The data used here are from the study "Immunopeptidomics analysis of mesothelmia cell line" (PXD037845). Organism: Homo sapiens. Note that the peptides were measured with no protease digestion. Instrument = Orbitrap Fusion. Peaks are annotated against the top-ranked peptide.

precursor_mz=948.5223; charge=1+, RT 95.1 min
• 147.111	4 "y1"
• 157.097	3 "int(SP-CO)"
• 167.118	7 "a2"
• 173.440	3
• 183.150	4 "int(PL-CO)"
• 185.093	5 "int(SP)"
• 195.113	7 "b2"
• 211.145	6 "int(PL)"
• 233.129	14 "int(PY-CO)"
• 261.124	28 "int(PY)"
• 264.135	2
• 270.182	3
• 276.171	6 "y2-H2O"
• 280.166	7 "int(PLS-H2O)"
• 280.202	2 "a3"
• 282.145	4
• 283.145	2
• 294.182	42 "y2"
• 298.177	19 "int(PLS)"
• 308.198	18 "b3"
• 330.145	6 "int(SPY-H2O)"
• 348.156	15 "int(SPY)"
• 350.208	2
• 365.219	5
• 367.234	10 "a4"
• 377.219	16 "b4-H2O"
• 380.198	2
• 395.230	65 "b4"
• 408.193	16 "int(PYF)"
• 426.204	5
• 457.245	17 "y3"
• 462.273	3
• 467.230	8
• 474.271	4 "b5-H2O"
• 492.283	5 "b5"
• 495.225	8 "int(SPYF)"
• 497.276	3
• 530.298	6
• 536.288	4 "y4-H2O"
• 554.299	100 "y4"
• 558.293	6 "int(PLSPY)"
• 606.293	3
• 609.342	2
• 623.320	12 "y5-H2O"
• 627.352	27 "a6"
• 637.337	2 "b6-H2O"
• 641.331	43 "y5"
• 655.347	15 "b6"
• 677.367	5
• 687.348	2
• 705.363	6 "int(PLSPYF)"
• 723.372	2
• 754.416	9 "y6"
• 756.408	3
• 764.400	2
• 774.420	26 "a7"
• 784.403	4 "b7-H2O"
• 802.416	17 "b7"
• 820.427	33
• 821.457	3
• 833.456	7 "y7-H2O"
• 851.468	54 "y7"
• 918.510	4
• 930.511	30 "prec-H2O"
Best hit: PPLSPYFK - firm, 99%
Mods: none
Chemical formula: C48H69N9O11
Calculated monoisotopic mass: 947.5117 Da
Mass error: +3.6 ppm
Intensity explained: 87%
Cleavages seen: 7 of 7
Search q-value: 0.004
Protein: NADH dehydrogenase [ubiquinone] 1 alpha subcomplex subunit 3 (NDUFA3, O95167)
Taxon: Homo sapiens
Observed mass: 947.515 Da